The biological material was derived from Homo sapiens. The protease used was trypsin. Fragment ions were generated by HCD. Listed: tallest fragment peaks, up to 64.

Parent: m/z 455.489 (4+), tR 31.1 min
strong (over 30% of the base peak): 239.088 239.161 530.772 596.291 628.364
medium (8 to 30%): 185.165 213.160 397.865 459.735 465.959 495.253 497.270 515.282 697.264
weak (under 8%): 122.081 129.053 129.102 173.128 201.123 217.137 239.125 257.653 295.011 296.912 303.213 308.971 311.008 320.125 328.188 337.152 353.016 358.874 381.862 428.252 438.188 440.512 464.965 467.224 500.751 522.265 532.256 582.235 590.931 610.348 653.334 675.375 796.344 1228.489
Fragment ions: 129.102 (y1-H2O), 173.128 (internal SL-CO), 201.123 (internal SL), 303.213 (y2), 397.865 (y10+++), 428.252 (b4), 459.735 (y7++), 495.253 (y8++), 497.270 (b5-H2O), 515.282 (b5), 530.772 (y9++), 596.291 (y10++), 610.348 (b6-H2O), 628.364 (b6), 675.375 (y5)
Top candidate: KAVESLMAANEEKDRK
Probability: 99%
Modifications: none; Bond coverage: 8 of 15; Protein match: Liprin-beta-1 (PPFIBP1, Q86W92); Observed mass: 1817.927 Da